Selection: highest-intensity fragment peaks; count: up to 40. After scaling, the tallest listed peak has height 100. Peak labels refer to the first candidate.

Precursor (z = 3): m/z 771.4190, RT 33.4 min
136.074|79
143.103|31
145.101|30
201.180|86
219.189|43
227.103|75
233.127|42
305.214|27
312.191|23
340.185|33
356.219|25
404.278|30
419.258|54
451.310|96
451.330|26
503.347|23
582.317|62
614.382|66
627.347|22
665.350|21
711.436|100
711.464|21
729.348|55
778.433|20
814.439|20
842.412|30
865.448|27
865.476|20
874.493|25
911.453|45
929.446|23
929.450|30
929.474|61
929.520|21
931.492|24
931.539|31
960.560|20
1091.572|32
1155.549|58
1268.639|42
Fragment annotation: 451.31 [y1+ +K[iTRAQ8plex]], 614.38 [y2+ +Y], 711.44 [y3+ +P], 356.22 [y3++], 874.49 [y4+ +Y], 419.26 [b1+ +[iTRAQ8plex]-N], 582.32 [b2+ +Y], 729.35 [b3+ +M[Oxidation]], 929.47 [b5+ +IS], 1155.55 [b7+ +PE], 1268.64 [b8+ +I], 665.35 [b3-CH4SO+], 778.43 [b4-CH4SO+], 911.45 [b5-H2O+], 227.10 [internal-PE], 340.19 [internal-PEI], 136.07 [imm. Y], 305.21 [tag ion]
Assignment: [iTRAQ8plex]-NYM[Oxidation]ISPEILGYPYK[iTRAQ8plex], almost certain
Modifications: an iTRAQ 8-plex tag on the N-terminus, oxidation on M3 and an iTRAQ 8-plex tag on K14
Theoretical neutral mass: 2311.2384 Da
Mass error: -1.4 ppm
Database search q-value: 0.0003

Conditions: Biological source: Thermococcus eurythermalis. Cells lysed in urea/thiourea/CHAPS, reduced, alkylated, acetone precipitated, trypsin digested, 8-plex iTRAQ labelled, pooled, SCX fractionated into 20 fractions; nano-LC C18 35 min gradient, TripleTOF 5600 IDA. Experimental condition: strain: A501; material: cells; medium: Thermococcales rich medium; genome: CP008887-CP008888. Proteins were cut into peptides with trypsin. Instrument: TripleTOF 5600.